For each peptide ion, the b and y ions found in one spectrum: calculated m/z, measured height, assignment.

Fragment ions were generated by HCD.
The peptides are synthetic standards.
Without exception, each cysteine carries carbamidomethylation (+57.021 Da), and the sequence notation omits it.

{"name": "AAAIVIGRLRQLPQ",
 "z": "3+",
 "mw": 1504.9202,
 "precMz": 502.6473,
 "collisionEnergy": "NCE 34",
 "mass_to_charge": [143.0815,147.0764,214.1186,244.1292,327.2027,484.2934,511.3351,540.8354,575.3644,590.3697,631.9064,646.9117,682.4302,717.9488,754.4570],
 "int": [29,2,15,18,2,5,1,21,2,79,2,46,100,21,1],
 "label": ["b2","y1","b3","y2","b4","y8++","b10++","y9++","b11++","y10++","b12++","y11++","y12++","y13++","y6"]}

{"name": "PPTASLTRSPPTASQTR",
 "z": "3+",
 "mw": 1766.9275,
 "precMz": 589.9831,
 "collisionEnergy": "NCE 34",
 "mass_to_charge": [175.1190,195.1128,296.1605,367.1976,412.7349,429.2274,456.2509,491.2572,550.7940,562.2944,601.3178,657.8599,663.3420,701.3759,736.8944,760.3948,787.4183,835.9446,857.4476,944.4796],
 "int": [5,2,2,1,3,5,4,2,1,3,5,6,3,19,38,7,60,100,10,5],
 "label": ["y1","b2","b3","b4","b8++","y8++","b9++","y4","y10++","y5","y11++","y12++","y6","y13++","y14++","y7","y15++","y16++","y8","y9"]}

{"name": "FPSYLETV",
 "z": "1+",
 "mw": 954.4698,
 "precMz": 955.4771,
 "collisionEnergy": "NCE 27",
 "mass_to_charge": [219.1339,245.1284,332.1605,495.2238,608.3079,737.3505,808.4087,838.3981],
 "int": [7,26,24,49,62,100,22,36],
 "label": ["y2","b2","b3","b4","b5","b6","y7","b7"]}

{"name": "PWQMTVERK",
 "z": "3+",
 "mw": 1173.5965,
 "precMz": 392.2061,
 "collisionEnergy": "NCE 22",
 "mass_to_charge": [147.1128,152.1106,216.6319,266.1661,284.1393,303.2139,316.6899,382.2102,412.1979,432.2565,446.2395,514.7527,531.3250,539.2791,543.2384,632.3726,644.2861,763.4131,872.3971,891.4717],
 "int": [6,17,4,16,24,9,11,6,67,79,27,6,81,100,32,41,13,15,2,3],
 "label": ["y1","y2++","y3++","y4++","b2","y2","y5++","y6++","b3","y3","y7++","b8++","y4","y8++","b4","y5","b5","y6","b7","y7"]}

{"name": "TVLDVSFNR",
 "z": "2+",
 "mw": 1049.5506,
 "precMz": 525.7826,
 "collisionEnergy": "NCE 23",
 "mass_to_charge": [201.1234,289.1619,314.2074,425.7245,429.2344,436.2303,475.2587,523.2623,528.3028,615.3348,622.3307,737.3577,850.4418],
 "int": [79,2,11,19,11,7,2,31,5,1,19,36,100],
 "label": ["b2","y2","b3","y7++","b4","y3","y8++","y4","b5","b6","y5","y6","y7"]}

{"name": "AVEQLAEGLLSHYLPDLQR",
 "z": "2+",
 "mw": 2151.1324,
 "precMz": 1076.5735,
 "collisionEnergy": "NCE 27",
 "mass_to_charge": [175.1190,416.2616,428.2140,541.2980,612.3351,628.3413,741.4254,798.3992,806.4281,862.9702,904.4887,911.4833,991.5208,1024.5674,1041.5476,1128.5796,1241.6637,1411.7216,1524.8057,1540.8118,1611.8489],
 "int": [18,45,18,18,9,100,36,9,9,9,36,18,18,9,27,45,27,45,36,18,18],
 "label": ["y1","y3","b4","b5","b6","y5","y6","b8","y14++","y15++","y7","b9","y17++","b10","y8","y9","y10","b13","b14","y13","y14"]}

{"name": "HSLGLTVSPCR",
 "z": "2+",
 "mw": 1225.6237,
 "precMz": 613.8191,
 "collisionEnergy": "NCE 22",
 "mass_to_charge": [175.1190,225.0982,338.1823,395.2037,432.2024,508.2878,519.2344,609.3355,618.3028,708.4039,719.3505,795.4359,832.4346,889.4560,1002.5401,1052.5193,1089.5721],
 "int": [13,92,27,11,21,31,30,12,19,12,60,12,16,57,100,6,51],
 "label": ["y1","b2","b3","b4","y3","b5","y4","b6","y5","b7","y6","b8","y7","y8","y9","b10","y10"]}

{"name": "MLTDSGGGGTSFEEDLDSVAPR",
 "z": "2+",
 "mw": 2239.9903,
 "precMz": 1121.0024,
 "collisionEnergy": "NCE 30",
 "mass_to_charge": [175.1190,245.1318,272.1717,343.2088,346.1795,442.2773,461.2065,529.3093,548.2385,644.3362,757.4203,872.4472,877.3720,1001.4898,1055.4822,1130.5323,1240.5150,1277.6008,1364.6328,1465.6805,1522.7020,1579.7235,1636.7449,1693.7664,1780.7985],
 "int": [15,42,82,100,16,7,7,80,5,30,45,51,7,53,4,69,5,55,75,29,27,33,26,29,7],
 "label": ["y1","b2","y2","y3","b3","y4","b4","y5","b5","y6","y7","y8","b10","y9","y21++","y10","b13","y11","y12","y13","y14","y15","y16","y17","y18"]}